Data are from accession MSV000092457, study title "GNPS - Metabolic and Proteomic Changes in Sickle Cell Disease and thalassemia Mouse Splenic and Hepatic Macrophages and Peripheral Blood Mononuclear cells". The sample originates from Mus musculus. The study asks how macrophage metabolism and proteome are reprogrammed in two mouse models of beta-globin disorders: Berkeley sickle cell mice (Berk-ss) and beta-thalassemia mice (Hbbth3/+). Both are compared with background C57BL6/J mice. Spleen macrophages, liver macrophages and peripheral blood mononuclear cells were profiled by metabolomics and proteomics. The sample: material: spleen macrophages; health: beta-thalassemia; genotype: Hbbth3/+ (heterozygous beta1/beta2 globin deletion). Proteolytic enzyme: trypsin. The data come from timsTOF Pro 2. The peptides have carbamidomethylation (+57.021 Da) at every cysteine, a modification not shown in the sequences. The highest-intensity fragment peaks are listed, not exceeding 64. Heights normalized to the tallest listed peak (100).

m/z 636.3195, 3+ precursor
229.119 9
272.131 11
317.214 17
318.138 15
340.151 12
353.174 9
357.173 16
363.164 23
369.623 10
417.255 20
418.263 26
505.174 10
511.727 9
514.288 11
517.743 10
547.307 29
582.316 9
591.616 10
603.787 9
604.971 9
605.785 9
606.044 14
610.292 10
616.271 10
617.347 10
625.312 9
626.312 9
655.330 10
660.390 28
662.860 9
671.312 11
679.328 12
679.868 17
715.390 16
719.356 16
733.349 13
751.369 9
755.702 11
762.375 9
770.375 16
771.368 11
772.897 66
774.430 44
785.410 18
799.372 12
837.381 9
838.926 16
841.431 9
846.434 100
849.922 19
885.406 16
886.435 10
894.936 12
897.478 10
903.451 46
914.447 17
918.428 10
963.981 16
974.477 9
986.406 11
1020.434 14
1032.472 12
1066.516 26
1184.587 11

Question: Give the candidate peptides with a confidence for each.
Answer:
1. TNFDAERDALNIETAVK (0.99)

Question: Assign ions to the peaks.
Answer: 317.214 (y3); 357.173 (internal-NIE); 363.164 (b3); 418.263 (y4); 547.307 (y5); 660.390 (y6); 679.868 (y12^2); 715.390 (y13^2); 772.897 (y14^2); 774.430 (y7); 846.434 (y15^2); 894.936 (y16-17^2); 903.451 (y16^2); 1020.434 (b9)